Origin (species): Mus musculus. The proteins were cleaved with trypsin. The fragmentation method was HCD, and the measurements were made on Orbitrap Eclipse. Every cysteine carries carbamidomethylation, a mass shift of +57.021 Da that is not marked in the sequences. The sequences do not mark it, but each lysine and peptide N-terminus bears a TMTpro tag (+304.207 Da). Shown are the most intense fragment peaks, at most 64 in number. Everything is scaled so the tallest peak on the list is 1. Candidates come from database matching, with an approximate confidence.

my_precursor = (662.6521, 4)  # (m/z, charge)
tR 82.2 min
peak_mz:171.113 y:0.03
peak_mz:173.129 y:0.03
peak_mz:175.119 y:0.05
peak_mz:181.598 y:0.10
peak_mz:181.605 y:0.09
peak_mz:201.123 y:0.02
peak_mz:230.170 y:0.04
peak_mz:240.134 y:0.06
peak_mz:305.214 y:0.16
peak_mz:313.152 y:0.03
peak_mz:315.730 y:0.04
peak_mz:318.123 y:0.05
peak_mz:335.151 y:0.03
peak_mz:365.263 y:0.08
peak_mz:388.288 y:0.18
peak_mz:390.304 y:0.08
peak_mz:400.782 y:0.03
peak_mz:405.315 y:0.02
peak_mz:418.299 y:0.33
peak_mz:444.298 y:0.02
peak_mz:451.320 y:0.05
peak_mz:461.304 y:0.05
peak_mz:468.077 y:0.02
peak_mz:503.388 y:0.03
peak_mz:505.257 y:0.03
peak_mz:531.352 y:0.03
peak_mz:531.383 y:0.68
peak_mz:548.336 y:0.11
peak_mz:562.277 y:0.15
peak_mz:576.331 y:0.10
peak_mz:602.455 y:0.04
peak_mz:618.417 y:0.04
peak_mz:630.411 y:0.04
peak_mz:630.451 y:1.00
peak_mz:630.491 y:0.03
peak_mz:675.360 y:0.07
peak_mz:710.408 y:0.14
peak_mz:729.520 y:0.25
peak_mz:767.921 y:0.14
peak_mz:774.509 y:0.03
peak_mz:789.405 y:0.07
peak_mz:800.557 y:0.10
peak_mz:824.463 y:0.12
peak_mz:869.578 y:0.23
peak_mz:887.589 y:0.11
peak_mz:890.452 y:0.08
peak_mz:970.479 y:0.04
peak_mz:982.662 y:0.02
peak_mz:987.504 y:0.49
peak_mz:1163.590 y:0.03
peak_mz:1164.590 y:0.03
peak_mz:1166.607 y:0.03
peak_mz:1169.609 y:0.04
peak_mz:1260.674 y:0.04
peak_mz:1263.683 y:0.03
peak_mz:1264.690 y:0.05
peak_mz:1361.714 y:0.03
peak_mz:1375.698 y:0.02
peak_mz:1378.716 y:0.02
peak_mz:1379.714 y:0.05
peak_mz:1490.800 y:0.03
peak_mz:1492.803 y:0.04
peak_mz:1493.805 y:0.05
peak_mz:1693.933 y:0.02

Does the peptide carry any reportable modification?
Modifications to report: none.

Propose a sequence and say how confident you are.
- LIVVASLIDKPTNLGGLCR - almost certain

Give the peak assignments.
y1 at 175.119, y2 at 335.151, y4 at 505.257, y5 at 562.277, y6 at 675.360, y7 at 789.405, y8 at 890.452, y9 at 987.504, y10^2 at 710.408, y11^2 at 767.921, y12^2 at 824.463, b1 at 418.299, b2 at 531.383, b3 at 630.451, b4 at 729.520, b5 at 800.557, b6 at 887.589, y2-NH3 at 318.123, y9-NH3 at 970.479, b6-H2O at 869.578, b7-H2O at 982.662, a1 at 390.304, a2 at 503.388, a3 at 602.455, internal VA at 171.113, internal SL-CO at 173.129, internal SL at 201.123, internal PTN at 313.152, internal DK at 548.336, internal LIDK at 774.509, whole tag at 305.214

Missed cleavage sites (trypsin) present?
No missed sites.

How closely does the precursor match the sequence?
The calculated value is m/z 662.6511, and the resulting error is +1.6 ppm.